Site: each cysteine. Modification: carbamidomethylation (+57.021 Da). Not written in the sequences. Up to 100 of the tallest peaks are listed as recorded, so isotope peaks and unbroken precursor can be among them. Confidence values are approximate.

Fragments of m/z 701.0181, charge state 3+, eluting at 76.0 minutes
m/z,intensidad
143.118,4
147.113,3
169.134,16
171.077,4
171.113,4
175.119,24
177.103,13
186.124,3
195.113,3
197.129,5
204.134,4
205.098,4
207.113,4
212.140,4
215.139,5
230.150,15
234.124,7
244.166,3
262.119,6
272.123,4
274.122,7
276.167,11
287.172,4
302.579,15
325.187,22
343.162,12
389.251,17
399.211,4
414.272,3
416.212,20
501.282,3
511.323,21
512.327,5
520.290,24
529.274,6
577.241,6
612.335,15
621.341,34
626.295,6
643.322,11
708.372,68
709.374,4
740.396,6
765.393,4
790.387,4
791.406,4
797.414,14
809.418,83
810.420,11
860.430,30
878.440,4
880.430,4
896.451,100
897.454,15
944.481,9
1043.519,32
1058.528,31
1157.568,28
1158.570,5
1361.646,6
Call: TKGEPVQGFNFSTSTMLTR [0.99]
Mods: none
Mass error: +0.7 ppm
Explained intensity: 82%
Taxon: Cajanus cajan
Observed mass: 2100.032 Da
Order not shown by the fragments: T1-K2, P5-V6
Peak labels:
| m/z | ion |
|---|---|
| 169.13 | int(PV-CO) |
| 175.12 | y1 |
| 177.10 | int(GF-CO) |
| 186.12 | y3-H2O++ |
| 197.13 | int(PV) |
| 205.10 | int(GF) |
| 212.14 | b2-H2O |
| 215.14 | int(LT) |
| 230.15 | b2 |
| 234.12 | int(FN-CO) |
| 262.12 | int(FN) |
| 276.17 | y2 |
| 287.17 | b3 |
| 325.19 | int(PVQ) |
| 389.25 | y3 |
| 399.21 | b8++ |
| 416.21 | b4 |
| 520.29 | y4 |
| 529.27 | int(PVQGF) |
| 612.34 | b6 |
| 621.34 | y5 |
| 643.32 | int(PVQGFN) |
| 708.37 | y6 |
| 709.37 | y6 M+1 |
| 740.40 | b7 |
| 791.41 | y7-H2O |
| 797.41 | b8 |
| 809.42 | y7 |
| 810.42 | y7 M+1 |
| 878.44 | y8-H2O |
| 896.45 | y8 |
| 897.45 | y8 M+1 |
| 944.48 | b9 |
| 1043.52 | y9 |
| 1058.53 | b10 |
| 1157.57 | y10 |
| 1158.57 | y10 M+1 |
| 1361.65 | y12 |

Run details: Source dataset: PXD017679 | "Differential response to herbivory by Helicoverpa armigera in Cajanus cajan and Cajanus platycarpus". Biological source: Cajanus cajan. Recorded for this sample: material: leaf. Enzymatic digestion was performed using trypsin. Acquired on Q Exactive HF.